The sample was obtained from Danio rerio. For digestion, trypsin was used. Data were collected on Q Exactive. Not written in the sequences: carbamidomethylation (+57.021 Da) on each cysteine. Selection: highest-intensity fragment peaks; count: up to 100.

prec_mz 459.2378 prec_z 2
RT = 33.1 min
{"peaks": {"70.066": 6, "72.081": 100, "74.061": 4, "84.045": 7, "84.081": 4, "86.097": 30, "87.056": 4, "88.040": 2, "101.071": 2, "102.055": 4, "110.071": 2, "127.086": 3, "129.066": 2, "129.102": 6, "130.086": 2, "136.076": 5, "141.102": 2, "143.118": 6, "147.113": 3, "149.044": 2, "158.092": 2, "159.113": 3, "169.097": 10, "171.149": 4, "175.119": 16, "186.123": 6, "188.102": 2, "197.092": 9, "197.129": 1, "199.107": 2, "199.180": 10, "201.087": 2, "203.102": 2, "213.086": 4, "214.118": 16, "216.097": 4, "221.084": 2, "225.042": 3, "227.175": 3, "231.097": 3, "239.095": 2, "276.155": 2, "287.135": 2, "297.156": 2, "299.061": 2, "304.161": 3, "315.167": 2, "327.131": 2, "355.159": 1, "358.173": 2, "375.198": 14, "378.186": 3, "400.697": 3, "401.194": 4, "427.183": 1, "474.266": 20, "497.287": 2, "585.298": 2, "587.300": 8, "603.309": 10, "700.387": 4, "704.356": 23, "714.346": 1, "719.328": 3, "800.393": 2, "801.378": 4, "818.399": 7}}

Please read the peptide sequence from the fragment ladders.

Given a precursor m/z of 459.2378 and a charge of 2+, the neutral mass equals 916.461 Da.

Stepping through the y ions from the C-terminus, beginning from water plus a proton (19.018):
y1 175.119: +156.101 = R
y2 304.161: +129.042 = E
y3 375.198: +71.037 = A
y4 474.266: +99.068 = V
y5 603.309: +129.043 = E
y6 704.356: +101.047 = T
y7 818.399: +114.043 = N
Subtracting the last y ion from MH+: 99.07 = V

Stepping through the b ions from the N-terminus, beginning from a proton (1.007):
b2 214.118: +213.111 = possibly G + R, or N + V
b3 315.167: +101.049 = T

The match is VNTEVAER (calculated mass 916.461 Da).

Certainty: 99%
Assignments: y_1 = 175.119, y_2 = 304.161, y_3 = 375.198, y_4 = 474.266, y_5 = 603.309, y_6 = 704.356, y_7 = 818.399, b_2 = 214.118, b_3 = 315.167, y_1-NH3 = 158.092, y_2-NH3 = 287.135, y_3-NH3 = 358.173, y_5-H2O = 585.298, y_7-H2O = 800.393, y_7-NH3 = 801.378, y_7-H2O++ = 400.697, y_7-NH3++ = 401.194, b_2-NH3 = 197.092, b_3-H2O = 297.156, b_4-NH3 = 427.183, a_2 = 186.123, int. NT-CO = 188.102, int. AE = 201.087, int. TE-CO = 203.102, int. TE-H2O = 213.086, int. NT = 216.097, int. TE = 231.097, V immonium = 72.081, T immonium = 74.061, E-H2O immonium = 84.045, N immonium = 87.056, E immonium = 102.055